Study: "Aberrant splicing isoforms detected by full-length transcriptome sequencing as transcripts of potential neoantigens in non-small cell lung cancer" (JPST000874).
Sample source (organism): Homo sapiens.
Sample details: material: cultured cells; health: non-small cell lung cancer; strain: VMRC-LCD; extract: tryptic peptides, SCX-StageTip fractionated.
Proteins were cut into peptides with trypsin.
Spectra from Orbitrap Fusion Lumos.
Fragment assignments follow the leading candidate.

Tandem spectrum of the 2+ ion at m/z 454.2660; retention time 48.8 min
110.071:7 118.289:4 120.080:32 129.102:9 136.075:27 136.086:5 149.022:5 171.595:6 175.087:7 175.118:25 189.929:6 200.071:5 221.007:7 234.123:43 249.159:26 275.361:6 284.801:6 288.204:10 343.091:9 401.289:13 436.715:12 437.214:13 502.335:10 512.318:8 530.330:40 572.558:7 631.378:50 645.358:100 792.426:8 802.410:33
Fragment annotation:
  175.118 y1
  288.204 y2
  401.289 y3
  530.330 y4
  631.378 y5
  512.318 y4-H2O
  249.159 a2
  136.075 immonium Y
Leading candidate: IYTEIIR
Assignment confidence: very strong
Chemical formula: C42H70N10O12
Calculated mass: 906.5175 Da
Precursor error: -0.0 ppm
Matched intensity: 37%
Cleavages seen: 5 of 6
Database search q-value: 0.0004
Protein: TPR and ankyrin repeat-containing protein 1 (TRANK1, O15050)
Species: Homo sapiens